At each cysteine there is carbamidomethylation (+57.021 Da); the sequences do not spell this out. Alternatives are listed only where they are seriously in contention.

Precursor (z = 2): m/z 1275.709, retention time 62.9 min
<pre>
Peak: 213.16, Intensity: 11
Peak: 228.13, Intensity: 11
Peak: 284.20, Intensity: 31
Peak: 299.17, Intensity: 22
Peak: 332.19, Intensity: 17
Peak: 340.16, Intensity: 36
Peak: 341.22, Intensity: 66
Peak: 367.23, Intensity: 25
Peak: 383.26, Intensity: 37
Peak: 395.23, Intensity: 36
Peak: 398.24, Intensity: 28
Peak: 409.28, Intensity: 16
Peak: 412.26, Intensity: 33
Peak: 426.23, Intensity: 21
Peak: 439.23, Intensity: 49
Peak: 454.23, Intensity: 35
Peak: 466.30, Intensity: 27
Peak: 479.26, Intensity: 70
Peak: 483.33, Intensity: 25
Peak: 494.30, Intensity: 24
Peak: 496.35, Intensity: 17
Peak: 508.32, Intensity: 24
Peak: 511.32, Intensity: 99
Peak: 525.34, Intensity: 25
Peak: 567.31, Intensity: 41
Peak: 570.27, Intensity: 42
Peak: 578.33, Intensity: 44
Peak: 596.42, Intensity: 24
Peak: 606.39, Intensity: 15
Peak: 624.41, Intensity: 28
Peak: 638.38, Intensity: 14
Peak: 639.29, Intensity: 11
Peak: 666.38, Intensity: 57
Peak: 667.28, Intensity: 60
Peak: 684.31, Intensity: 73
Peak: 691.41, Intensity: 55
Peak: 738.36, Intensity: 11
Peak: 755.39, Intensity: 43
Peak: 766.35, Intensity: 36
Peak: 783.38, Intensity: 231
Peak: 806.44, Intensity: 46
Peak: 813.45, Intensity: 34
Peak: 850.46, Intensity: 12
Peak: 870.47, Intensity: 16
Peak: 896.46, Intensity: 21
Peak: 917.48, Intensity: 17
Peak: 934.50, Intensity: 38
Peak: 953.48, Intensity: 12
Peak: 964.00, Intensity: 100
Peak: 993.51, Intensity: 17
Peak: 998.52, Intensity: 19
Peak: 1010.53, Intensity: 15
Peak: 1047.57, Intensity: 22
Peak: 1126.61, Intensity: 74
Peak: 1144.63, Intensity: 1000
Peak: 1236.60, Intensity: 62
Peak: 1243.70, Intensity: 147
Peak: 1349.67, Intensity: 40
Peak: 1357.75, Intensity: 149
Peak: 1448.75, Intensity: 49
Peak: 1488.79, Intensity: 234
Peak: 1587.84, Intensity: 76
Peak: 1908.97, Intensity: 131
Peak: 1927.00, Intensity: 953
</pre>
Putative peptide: LVQIGIPGGGAVMNVPLQDLVFGQK
Certainty: very high, 98%
Calculated monoisotopic mass: 2549.4040 Da | Intensity explained: 74% | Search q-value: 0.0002 | Observed mass: 2549.403 Da
Fragment ions: 332.19 (y3) | 479.26 (y4) | 578.33 (y5) | 691.41 (y6) | 806.44 (y7) | 934.50 (y8) | 1047.57 (y9) | 1144.63 (y10) | 1243.70 (y11) | 1357.75 (y12) | 1488.79 (y13) | 1587.84 (y14) | 1927.00 (y19) | 964.00 (y19 2+) | 213.16 (b2) | 341.22 (b3) | 511.32 (b5) | 624.41 (b6) | 917.48 (y8-NH3) | 494.30 (b5-NH3) | 606.39 (b6-H2O) | 483.33 (a5) | 596.42 (a6) | 228.13 (internal-VQ) | 284.20 (internal-IGI) | 299.17 (internal-QIG) | 340.16 (internal-PGGGA) | 398.24 (internal-VQIG) | 412.26 (internal-QIGI) | 439.23 (internal-PGGGAV) | 454.23 (internal-PLQD) | 567.31 (internal-PLQDL) | 666.38 (internal-PLQDLV)

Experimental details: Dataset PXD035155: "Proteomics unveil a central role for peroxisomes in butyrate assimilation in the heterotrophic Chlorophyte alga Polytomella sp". The sample was taken from Polytomella sp. SAG 198.80. Sample conditions: strain: SAG 198.80; material: cells; medium: HBP medium with butyrate (1 gC/L); time: exponential growth phase. Enzymatic digestion was performed using trypsin. Note that the instrument was Q Exactive HF.